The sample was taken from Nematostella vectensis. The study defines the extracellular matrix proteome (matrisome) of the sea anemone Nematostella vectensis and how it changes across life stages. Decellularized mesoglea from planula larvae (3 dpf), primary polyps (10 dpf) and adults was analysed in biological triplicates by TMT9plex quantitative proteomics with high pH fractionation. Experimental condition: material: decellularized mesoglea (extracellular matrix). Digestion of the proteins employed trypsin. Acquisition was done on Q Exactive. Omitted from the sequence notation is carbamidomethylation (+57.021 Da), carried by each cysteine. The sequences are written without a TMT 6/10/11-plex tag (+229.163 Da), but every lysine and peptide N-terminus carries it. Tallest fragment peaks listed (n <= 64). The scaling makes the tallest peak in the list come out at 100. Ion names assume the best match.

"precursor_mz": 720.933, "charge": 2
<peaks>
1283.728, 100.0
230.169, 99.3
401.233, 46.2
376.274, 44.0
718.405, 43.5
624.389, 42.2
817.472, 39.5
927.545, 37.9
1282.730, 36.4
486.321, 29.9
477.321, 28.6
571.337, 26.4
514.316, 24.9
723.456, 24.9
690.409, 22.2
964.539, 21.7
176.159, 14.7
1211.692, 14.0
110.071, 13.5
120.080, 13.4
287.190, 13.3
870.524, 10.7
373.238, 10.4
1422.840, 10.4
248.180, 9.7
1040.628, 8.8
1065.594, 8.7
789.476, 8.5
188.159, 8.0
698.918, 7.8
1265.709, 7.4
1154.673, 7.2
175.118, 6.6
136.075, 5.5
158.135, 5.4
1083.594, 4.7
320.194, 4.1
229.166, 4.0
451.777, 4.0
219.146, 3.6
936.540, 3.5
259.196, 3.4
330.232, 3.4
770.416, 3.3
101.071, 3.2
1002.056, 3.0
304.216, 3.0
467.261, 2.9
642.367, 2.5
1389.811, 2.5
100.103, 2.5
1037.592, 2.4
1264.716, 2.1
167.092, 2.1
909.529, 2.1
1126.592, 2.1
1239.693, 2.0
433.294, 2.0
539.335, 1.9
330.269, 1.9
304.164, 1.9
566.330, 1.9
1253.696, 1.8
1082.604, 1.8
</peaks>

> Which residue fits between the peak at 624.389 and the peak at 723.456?
The distance between the peaks is 99.067, which fits the residue mass of valine (V), 99.068.

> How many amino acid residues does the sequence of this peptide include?
Residue count: 9.

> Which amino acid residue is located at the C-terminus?
Lysine, written K.

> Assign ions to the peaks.
230.169 -> intact tag | 401.233 -> b2 | 376.274 -> y1 | 718.405 -> b5 | 624.389 -> y3 | 817.472 -> b6 | 927.545 -> y6 | 486.321 -> a3 | 477.321 -> y2 | 571.337 -> b4 | 514.316 -> b3 | 723.456 -> y4 | 690.409 -> a5 | 964.539 -> b7 | 120.080 -> imm. F | 287.190 -> b1 | 870.524 -> y5 | 373.238 -> a2 | 1040.628 -> y7 | 1065.594 -> b8 | 789.476 -> a6 | 1154.673 -> y8 | 936.540 -> a7 | 259.196 -> a1 | 1037.592 -> a8 | 909.529 -> y6-H2O | 304.164 -> GFV internal

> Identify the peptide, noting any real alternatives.
GNIGFVFTK (confidence 99%)